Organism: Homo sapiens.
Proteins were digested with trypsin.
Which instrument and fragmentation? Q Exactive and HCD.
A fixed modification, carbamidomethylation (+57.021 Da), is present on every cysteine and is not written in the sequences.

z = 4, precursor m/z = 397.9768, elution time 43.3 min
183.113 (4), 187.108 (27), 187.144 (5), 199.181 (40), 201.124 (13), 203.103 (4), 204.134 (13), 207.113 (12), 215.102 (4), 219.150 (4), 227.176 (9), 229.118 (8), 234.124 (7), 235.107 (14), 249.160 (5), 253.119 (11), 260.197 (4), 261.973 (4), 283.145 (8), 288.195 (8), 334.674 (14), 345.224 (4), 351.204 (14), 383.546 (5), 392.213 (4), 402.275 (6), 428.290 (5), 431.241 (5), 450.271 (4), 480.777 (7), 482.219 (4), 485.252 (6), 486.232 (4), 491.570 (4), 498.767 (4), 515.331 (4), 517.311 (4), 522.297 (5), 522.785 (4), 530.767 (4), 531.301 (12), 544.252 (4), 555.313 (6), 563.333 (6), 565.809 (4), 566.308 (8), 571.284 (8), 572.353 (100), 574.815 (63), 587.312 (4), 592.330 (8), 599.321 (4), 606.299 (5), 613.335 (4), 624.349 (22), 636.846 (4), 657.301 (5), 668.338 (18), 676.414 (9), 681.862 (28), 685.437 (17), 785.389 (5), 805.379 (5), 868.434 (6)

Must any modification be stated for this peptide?
Nope.

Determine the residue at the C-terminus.
Arginine, R.

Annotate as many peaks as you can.
- y_9^2+, 574.815
- a_2, 199.181
- y_11^2+, 681.862
- y_10^2+, 624.349
- y_8^2+, 531.301
- b_2, 227.176
- y_7^2+, 480.777
- y_6^2+, 431.241
- y_8-H2O^2+, 522.297
- y_9^3+, 383.546
- y_9-H2O^2+, 565.809
- y_4-NH3, 587.312
- y_8-NH3^2+, 522.785

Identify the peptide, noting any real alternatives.
IIDVSTVKELCRR - very high

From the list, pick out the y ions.
y6, y7, y8, y9, y10 and y11.

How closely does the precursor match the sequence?
m/z calculated: 397.9764. Resulting error: +0.9 ppm.

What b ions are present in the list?
b2.

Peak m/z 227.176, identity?
The ion observed at m/z 227.176 is b_2. It represents the first 2 residues (II), charge 1+.